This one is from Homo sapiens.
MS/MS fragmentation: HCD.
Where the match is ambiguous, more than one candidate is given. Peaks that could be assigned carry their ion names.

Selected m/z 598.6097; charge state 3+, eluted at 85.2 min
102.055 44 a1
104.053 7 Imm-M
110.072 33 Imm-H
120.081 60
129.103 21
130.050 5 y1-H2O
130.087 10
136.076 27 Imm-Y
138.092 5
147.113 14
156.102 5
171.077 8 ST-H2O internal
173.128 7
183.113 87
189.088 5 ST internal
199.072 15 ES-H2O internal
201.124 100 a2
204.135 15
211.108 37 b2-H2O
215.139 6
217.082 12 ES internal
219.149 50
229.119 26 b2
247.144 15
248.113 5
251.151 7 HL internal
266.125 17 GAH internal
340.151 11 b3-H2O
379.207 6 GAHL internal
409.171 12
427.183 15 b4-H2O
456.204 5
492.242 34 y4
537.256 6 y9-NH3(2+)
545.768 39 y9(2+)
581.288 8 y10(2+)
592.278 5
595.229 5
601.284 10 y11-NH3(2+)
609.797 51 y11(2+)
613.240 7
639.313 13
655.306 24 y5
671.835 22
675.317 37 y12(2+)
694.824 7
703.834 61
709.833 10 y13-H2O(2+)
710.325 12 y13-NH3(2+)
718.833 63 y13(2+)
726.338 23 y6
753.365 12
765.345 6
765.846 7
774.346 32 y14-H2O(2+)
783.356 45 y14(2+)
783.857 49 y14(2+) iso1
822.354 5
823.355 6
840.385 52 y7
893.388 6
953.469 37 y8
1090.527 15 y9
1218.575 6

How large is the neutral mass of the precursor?
1792.807 Da, i.e. (m/z − 1.00728) × 3.

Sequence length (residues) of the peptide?
Length: 16 residues.

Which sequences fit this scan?
EVESMGAHLNAYSTRE
Confidence: 0.99

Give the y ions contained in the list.
y4, y5, y6, y7, y8, y9, y10, y11, y12, y13 and y14.

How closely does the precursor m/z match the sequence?
The error is +1.3 ppm relative to the theoretical m/z of 598.6089.